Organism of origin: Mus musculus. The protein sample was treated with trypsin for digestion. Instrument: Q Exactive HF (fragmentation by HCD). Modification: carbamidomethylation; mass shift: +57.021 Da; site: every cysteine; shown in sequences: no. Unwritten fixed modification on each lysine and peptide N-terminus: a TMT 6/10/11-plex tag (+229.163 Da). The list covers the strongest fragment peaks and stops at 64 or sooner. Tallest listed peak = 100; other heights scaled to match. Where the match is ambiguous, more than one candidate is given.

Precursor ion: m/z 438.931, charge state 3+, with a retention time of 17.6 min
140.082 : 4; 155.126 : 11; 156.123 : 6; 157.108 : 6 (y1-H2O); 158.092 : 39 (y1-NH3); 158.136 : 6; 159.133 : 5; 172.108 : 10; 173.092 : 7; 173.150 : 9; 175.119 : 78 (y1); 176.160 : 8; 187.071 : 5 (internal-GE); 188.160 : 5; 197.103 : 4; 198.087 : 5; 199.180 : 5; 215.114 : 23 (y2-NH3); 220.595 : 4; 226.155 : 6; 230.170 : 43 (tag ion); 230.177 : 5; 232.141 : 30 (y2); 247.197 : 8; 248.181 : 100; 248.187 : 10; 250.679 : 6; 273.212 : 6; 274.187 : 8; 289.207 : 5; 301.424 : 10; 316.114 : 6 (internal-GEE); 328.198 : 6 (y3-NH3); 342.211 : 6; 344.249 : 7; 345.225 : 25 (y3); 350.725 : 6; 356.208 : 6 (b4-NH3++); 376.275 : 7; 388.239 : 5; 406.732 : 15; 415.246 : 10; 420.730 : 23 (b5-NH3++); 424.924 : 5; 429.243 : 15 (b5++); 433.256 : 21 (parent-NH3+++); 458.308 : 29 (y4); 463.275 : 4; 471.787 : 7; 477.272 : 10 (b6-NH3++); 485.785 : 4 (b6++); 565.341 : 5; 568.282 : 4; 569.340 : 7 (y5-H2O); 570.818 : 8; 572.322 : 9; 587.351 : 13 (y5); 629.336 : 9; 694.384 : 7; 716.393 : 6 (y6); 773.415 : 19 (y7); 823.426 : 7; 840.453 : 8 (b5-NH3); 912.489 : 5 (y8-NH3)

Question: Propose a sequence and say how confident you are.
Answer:
#1 RRGEELIGR (almost certain)

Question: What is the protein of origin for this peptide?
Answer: Microtubule-actin cross-linking factor 1, isoforms 6/7 (Macf1, Q69ZZ9), residues 1872 to 1880.

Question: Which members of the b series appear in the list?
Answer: b5 and b6.